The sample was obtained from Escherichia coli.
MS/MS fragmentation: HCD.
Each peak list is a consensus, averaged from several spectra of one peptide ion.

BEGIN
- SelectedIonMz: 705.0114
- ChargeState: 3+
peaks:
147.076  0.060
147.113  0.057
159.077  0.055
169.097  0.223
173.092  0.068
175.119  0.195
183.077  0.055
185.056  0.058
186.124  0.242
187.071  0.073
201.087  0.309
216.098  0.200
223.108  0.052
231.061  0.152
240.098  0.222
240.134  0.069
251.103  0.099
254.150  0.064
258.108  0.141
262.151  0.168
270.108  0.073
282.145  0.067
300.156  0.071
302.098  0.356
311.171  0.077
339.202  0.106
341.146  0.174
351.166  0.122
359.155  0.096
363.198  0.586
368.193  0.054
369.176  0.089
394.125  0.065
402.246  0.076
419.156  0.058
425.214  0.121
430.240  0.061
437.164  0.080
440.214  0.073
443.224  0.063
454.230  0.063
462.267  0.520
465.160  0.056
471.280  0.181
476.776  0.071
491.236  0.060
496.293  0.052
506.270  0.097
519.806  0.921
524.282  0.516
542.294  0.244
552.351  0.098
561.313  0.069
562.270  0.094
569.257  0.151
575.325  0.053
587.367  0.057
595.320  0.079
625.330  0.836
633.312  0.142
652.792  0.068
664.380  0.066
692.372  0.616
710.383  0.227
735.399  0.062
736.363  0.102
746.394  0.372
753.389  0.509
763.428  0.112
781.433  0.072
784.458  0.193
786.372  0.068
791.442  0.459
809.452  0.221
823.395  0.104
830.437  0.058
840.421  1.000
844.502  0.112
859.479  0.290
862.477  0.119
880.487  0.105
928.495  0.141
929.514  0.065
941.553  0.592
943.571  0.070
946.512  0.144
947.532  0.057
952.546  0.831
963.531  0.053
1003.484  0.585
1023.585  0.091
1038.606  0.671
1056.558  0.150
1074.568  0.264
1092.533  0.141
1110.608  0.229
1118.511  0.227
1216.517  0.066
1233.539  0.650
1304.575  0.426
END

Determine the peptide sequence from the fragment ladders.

A neutral mass of 2112.012 Da follows from the precursor at m/z 705.0114 with charge 3+.

y ladder, read from the C-terminal end, beginning with water plus a proton (19.018):
y1 175.119: +156.101 = R
y2 262.151: +87.032 = S
y3 363.198: +101.047 = T
y4 462.267: +99.069 = V
y5 625.330: +163.063 = Y
y6 753.389: +128.059 = Q
y7 840.421: +87.032 = S
y8 1003.484: +163.063 = Y
y9 1118.511: +115.027 = D
y10 1233.539: +115.028 = tentatively D
y11 1304.575: +71.036 = A
From: last y ion; to: whole peptide (MH+); difference: 808.44 = a gap that this step does not resolve

Starting from a proton (1.007), the b series reads from the N-terminus:
b2 258.108: +257.101 = a gap consistent with A + W, or E + Q
b4 443.224: +185.116 = a gap consistent with G + K
b5 542.294: +99.070 = V
b7 710.383: +168.089 = a gap consistent with A + P
b8 809.452: +99.069 = V
b9 880.487: +71.035 = A

The steps fix [gap 257.101][gap 185.116]V[gap 168.089]VA[gap 115.028]DYSQYVTSR, where a mass stands for residues that they leave open.

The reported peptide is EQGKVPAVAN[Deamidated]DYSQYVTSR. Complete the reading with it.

257.101: EQ, 257.101 by calculation
185.116: GK, 185.116 by calculation
168.089: PA, 168.090 by calculation
115.028: N[Deamidated], 115.027 by calculation
The whole peptide comes to 2112.012 Da, against 2112.012 measured.

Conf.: almost certain
Explained peaks:
ion	m/z
int AN[Deamidated]-CO	159.08
int PA	169.10
y1	175.12
int GK	186.12
int AN[Deamidated]	187.07
int SQ	216.10
int YS-CO	223.11
int N[Deamidated]D	231.06
b2-H2O	240.10
int YS	251.10
b2	258.11
y2	262.15
int AN[Deamidated]D	302.10
b6-H2O^2	311.17
int PAVA	339.20
y3	363.20
y6-H2O^2	368.19
int N[Deamidated]DY	394.13
b4-H2O	425.21
b4	443.22
int PAVAN[Deamidated]	454.23
y4	462.27
int AN[Deamidated]DY	465.16
b5-H2O	524.28
b5	542.29
int PAVAN[Deamidated]D	569.26
y5	625.33
y11^2	652.79
b7-H2O	692.37
b7	710.38
y6-NH3	736.36
y6	753.39
y14^2	786.37
b8-H2O	791.44
b8	809.45
y7-NH3	823.40
y7	840.42
b9-H2O	862.48
b9	880.49
y8	1003.48
b11-H2O	1092.53
y9	1118.51
y10-NH3	1216.52
y10	1233.54
y11	1304.58